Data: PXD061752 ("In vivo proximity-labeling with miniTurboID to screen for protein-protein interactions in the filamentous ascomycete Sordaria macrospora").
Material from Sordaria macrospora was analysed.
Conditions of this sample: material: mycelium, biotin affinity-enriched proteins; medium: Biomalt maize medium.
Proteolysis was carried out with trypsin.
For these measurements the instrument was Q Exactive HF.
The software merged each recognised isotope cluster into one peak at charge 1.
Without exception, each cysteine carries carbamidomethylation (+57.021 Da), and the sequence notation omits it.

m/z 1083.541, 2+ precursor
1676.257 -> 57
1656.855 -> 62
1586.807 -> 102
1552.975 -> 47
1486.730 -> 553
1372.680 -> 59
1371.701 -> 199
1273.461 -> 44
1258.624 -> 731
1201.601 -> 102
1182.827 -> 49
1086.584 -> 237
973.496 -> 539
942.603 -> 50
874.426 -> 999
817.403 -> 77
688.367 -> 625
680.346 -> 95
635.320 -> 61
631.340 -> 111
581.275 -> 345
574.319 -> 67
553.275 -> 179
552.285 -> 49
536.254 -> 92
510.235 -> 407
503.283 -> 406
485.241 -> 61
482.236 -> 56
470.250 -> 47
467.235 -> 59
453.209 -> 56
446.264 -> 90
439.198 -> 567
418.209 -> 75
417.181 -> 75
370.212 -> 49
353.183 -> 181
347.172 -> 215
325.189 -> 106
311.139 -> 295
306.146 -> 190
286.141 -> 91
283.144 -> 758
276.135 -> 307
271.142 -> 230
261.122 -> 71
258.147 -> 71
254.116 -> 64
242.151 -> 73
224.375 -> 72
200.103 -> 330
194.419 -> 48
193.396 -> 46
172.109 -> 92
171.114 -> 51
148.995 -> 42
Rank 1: YFQAAVDLGDIVGEGGAGGLEK
Confidence: firm, 99%
Mods: none
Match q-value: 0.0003
Taxon: Sordaria macrospora
Precursor neutral mass: 2165.067 Da
Residues the ladder does not order: Y1-F2, G19-K22
Peaks accounted for:
171.114 AV internal
172.109 QA-CO internal
200.103 QA internal
242.151 AAV internal
258.147 y2-H2O
271.142 QAA internal
276.135 FQ internal
283.144 a2
286.141 AVD internal
311.139 b2
347.172 FQA internal
418.209 FQAA internal
439.198 b3
446.264 y4
482.236 a4
503.283 y5
510.235 b4
553.275 a5
574.319 y6
581.275 b5
631.340 y7
680.346 b6
688.367 y8
817.403 y9
874.426 y10
973.496 y11
1086.584 y12
1201.601 y13
1258.624 y14
1371.701 y15
1486.730 y16
1656.855 y18